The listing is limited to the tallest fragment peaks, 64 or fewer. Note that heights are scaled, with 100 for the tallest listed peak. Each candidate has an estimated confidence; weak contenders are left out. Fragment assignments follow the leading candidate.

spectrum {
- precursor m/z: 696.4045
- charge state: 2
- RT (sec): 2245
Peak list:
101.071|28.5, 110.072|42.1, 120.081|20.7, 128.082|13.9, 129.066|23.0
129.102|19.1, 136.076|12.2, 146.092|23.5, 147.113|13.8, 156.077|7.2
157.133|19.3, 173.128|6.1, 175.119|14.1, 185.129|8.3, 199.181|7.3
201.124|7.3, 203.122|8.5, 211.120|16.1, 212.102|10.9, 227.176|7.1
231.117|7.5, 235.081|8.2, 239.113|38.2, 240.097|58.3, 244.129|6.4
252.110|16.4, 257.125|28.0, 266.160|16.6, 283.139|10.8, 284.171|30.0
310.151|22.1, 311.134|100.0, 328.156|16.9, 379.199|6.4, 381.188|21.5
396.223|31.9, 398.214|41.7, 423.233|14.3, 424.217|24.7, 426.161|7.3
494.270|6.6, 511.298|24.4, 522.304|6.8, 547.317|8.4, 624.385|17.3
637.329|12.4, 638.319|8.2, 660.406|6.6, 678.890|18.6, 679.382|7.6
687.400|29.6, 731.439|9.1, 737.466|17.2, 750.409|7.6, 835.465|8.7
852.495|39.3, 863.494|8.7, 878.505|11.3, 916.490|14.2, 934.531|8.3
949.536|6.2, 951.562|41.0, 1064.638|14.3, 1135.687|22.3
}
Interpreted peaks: y1 = 147.113, y2 = 284.171, y3 = 398.214, y4 = 511.298, y5 = 624.385, y6 = 737.466, y7 = 852.495, y8 = 951.562, y9 = 1064.638, y10 = 1135.687, b2 = 257.125, y1-H2O = 129.102, y2-H2O = 266.160, y3-NH3 = 381.188, y4-NH3 = 494.270, y7-NH3 = 835.465, y8-NH3 = 934.531, b2-H2O = 239.113, b2-NH3 = 240.097, b3-H2O = 310.151, b3-NH3 = 311.134, b4-H2O = 423.233, b4-NH3 = 424.217, b5-H2O = 522.304, b6-H2O = 637.329, b6-NH3 = 638.319, b7-H2O = 750.409, b8-H2O = 863.494, a1 = 101.071, prec-H2O²⁺ = 687.400, int. AI-CO = 157.133, int. AI = 185.129, int. LL-CO = 199.181, int. LL = 227.176, int. NH = 252.110, Imm-H = 110.072
Candidates: {"QQAIVDLLINHK": "99%"}
Molecular formula: C62H106N18O18
Monoisotopic mass: 1390.7932 Da
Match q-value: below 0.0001
Order not fixed by the main ion series: none

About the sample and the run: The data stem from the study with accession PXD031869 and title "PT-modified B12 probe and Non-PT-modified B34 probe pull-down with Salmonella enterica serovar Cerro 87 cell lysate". The origin of the sample is Salmonella enterica subsp. enterica serovar Cerro. Pull-down of proteins from Salmonella enterica serovar Cerro 87 lysate using biotinylated DNA probes with or without phosphorothioate (PT) modification. The design compares proteins bound to the PT-modified probe (B12) with those bound to the non-PT probe (B34), which has the same sequence. The sample: strain: Cerro 87; material: cell lysate pull-down; medium: LB; treatment: PT-modified DNA probe B12 pull-down. The enzyme used for digestion was trypsin. The measurements were made on Q Exactive.